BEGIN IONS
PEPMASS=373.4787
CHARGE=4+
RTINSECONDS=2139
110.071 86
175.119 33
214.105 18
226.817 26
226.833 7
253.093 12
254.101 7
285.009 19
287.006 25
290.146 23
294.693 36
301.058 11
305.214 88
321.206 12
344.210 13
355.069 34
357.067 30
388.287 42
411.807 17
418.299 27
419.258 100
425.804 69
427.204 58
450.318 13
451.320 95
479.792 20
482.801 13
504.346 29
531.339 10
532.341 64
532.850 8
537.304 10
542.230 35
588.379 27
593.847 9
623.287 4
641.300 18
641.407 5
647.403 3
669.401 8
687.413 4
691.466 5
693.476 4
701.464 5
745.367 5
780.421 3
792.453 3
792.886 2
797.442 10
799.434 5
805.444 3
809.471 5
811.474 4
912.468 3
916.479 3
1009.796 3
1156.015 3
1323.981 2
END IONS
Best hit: [TMTpro]-LK[TMTpro]VDHDR
Posterior probability: 99%
Close rivals: n/a
Precursor mass error: -0.3 ppm | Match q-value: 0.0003 | Species: Bdellovibrio bacteriovorus | Residues whose order the peaks leave open: none
Peak identities: 110.07 -> imm(H), 175.12 -> y1, 214.11 -> y3^2, 290.15 -> y2, 305.21 -> cleaved tag, 418.30 -> b1, 425.80 -> b2^2, 427.20 -> y3, 532.85 -> b4^2, 537.30 -> y6^2, 542.23 -> y4, 623.29 -> y5-18, 641.30 -> y5, 647.40 -> int(K[TMTpro]VD)

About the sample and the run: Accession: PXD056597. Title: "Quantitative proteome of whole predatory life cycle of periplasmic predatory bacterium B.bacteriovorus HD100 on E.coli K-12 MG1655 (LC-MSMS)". Source species: Bdellovibrio bacteriovorus HD100. Sample conditions: strain: HD100 and K-12 MG1655; material: cell pellet; genotype: wild type; medium: Ca/HEPES buffer. Digestion: trypsin. The instrument was Orbitrap Fusion Lumos.